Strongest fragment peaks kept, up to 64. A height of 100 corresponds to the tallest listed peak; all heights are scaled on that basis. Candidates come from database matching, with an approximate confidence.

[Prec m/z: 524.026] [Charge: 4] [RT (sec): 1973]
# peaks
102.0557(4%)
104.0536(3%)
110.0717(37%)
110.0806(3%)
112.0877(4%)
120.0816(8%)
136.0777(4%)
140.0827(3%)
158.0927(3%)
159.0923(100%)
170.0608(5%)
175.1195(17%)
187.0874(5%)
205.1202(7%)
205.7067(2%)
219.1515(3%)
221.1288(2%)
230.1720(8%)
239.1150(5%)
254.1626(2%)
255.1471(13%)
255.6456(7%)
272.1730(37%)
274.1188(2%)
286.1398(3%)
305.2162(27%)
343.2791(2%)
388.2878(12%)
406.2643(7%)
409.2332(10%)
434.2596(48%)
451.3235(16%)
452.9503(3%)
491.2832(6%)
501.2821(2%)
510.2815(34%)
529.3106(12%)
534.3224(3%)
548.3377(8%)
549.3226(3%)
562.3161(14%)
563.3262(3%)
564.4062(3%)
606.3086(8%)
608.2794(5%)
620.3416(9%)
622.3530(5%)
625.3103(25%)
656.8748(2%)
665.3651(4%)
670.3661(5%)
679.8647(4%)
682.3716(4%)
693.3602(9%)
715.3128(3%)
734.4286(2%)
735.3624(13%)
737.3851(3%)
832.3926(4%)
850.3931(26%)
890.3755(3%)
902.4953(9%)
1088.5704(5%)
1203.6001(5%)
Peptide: [TMTpro]-EWDDWK[TMTpro]DTHPR
Estimated confidence: very high
Lower-ranked matches: none
PTMs: a TMTpro tag on the N-terminus and a TMTpro tag on K6 | Elemental formula: C82[13C]14H139N21[15N]4O27 | Share of listed intensity explained: 73% | Backbone bonds with an ion: 10 of 10 | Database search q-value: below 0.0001 | Measured neutral mass: 2092.075 Da | Order not shown by the fragments: none
Assigned peaks: y1 (175.1195), y2 (272.1730), y3 (409.2332), y3++ (205.1202), y4 (510.2815), y4++ (255.6456), y5 (625.3103), y6++ (529.3106), y7++ (622.3530), y8++ (679.8647), y9++ (737.3851), b1 (434.2596), b2 (620.3416), b3 (735.3624), b4 (850.3931), y1-NH3 (158.0927), y2-H2O (254.1626), y2-NH3 (255.1471), y5-NH3 (608.2794), b4-H2O (832.3926), a1 (406.2643), internal TH (239.1150), internal K[TMTpro]D (548.3377), imm. E (102.0557), imm. H (110.0717), imm. R-NH3 (112.0877), imm. W (159.0923), tag ion (305.2162)

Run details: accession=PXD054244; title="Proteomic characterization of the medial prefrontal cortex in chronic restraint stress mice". Sample source (organism): Mus musculus. Recorded for this sample: material: medial prefrontal cortex. The peptides come from proteins digested with trypsin. Acquisition instrument: Orbitrap Fusion Lumos.